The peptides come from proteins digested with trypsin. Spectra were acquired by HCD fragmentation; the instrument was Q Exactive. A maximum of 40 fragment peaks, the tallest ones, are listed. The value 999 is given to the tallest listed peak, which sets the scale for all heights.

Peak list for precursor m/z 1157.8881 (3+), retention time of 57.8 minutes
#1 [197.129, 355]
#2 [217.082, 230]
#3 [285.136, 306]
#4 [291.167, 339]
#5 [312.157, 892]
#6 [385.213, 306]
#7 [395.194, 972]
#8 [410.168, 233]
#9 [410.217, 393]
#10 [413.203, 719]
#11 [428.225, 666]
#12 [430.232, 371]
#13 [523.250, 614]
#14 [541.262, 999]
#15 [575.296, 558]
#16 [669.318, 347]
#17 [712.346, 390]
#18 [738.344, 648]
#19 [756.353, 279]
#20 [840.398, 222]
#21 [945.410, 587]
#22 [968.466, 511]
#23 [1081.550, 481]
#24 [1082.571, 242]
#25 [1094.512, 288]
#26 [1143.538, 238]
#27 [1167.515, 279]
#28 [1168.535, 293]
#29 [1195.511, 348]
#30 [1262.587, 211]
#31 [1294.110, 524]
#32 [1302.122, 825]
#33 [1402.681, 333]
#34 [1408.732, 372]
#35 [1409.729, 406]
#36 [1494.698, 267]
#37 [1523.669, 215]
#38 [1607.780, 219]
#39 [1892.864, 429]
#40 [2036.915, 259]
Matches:
* (+26)-LGDTQQSIPGNEERFDSYPMVLGAQHFHSGK (prob. 0.90)
Mods: an acetaldehyde adduct on the N-terminus; Share of listed intensity explained: 69%; Backbone bonds with an ion: 15 of 30; Organism: Homo sapiens; Precursor neutral mass: 3470.642 Da; Order taken from the database: L1-G2, P9-Y18, P19-V21, G23-A24, S29-K31
Annotated peaks:
- 197.129: b2+
- 217.082: int(DT)
- 285.136: int(HF)
- 291.167: y3+
- 312.157: b3+
- 395.194: b4-H2O+
- 410.217: y4-H2O+
- 413.203: b4+
- 428.225: y4+
- 523.250: b5-H2O+
- 541.262: b5+
- 575.296: y5+
- 669.318: b6+
- 712.346: y6+
- 738.344: b7-H2O+
- 756.353: b7+
- 840.398: y7+
- 968.466: y9+
- 1081.550: y10+
- 1094.512: y19-H2O++
- 1302.122: y23++
- 1408.732: y13+
- 1409.729: y13+ isotope